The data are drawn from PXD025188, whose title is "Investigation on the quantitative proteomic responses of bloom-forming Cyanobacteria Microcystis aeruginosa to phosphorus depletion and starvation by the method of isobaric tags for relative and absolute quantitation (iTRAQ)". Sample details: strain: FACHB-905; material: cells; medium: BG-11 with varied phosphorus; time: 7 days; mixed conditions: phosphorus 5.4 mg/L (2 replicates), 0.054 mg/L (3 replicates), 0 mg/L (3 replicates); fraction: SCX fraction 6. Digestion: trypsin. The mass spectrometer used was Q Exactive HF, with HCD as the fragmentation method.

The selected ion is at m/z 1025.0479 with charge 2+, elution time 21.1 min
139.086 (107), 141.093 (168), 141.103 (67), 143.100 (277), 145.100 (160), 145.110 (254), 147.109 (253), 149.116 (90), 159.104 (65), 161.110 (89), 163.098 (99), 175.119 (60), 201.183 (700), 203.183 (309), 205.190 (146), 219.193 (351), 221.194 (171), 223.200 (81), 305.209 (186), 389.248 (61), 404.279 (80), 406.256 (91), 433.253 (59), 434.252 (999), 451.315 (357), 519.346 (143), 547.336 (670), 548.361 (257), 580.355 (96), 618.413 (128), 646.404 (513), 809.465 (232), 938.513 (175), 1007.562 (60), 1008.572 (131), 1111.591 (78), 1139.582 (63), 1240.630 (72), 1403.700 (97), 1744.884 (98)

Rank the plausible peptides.
(itraq8)-ELVYESNTTQEK(itraq8) - very high

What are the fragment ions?
451.32 y1; 580.36 y2; 1111.59 y7; 1403.70 y9; 434.25 b1; 547.34 b2; 646.40 b3; 809.47 b4; 938.51 b5; 1139.58 b7; 1240.63 b8; 406.26 a1; 519.35 a2; 618.41 a3; 305.21 tag ion

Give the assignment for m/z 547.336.
The ion at m/z 547.336 is b2, corresponding to the first 2 residues (EL), charge 1+.

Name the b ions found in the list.
b1, b2, b3, b4, b5, b7 and b8.

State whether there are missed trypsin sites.
It has none.

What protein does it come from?
Anthranilate synthase component 1 (trpE, B0JGZ9), residues 222 to 233.